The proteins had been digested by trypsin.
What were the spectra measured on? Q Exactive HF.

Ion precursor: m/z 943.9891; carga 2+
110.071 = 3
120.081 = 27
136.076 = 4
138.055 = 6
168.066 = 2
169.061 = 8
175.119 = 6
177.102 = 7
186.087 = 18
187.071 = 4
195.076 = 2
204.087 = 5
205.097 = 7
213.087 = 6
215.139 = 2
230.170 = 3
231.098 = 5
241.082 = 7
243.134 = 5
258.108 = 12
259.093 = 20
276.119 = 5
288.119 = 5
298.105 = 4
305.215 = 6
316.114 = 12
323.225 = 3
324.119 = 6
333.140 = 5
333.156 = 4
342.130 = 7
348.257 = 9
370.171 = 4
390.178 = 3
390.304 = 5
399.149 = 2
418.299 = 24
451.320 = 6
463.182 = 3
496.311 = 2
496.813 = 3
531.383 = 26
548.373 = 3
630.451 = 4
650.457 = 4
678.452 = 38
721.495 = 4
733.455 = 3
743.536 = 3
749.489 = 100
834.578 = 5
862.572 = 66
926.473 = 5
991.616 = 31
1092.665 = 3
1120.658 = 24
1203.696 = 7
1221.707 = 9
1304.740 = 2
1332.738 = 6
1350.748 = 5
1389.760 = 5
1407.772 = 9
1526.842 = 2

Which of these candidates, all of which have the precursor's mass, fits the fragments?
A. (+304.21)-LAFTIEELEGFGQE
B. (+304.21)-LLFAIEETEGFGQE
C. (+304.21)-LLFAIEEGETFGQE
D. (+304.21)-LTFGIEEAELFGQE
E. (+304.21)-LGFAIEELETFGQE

Choice B ((+304.21)-LLFAIEETEGFGQE). Looking at matched b and y ions, we get 6 for A, 12 for B, 10 for C, 4 for D and 4 for E.

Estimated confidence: 99%
Peak assignments: 276.119 = y2 | 333.140 = y3 | 418.299 = b1 | 531.383 = b2 | 678.452 = b3 | 749.489 = b4 | 862.572 = b5 | 991.616 = b6 | 1120.658 = b7 | 1221.707 = b8 | 1350.748 = b9 | 1407.772 = b10 | 258.108 = y2-H2O | 259.093 = y2-NH3 | 316.114 = y3-NH3 | 463.182 = y4-NH3 | 1203.696 = b8-H2O | 1332.738 = b9-H2O | 1389.760 = b10-H2O | 390.304 = a1 | 650.457 = a3 | 721.495 = a4 | 834.578 = a5 | 1092.665 = a7 | 169.061 = int. EG-H2O | 177.102 = int. GF-CO | 186.087 = int. GQ | 187.071 = int. EG | 205.097 = int. GF | 213.087 = int. ET-H2O | 215.139 = int. IE-CO | 231.098 = int. ET | 243.134 = int. IE | 288.119 = int. TEG | 333.156 = int. FGQ | 390.178 = int. GFGQ | 120.081 = immonium F | 305.215 = tag ion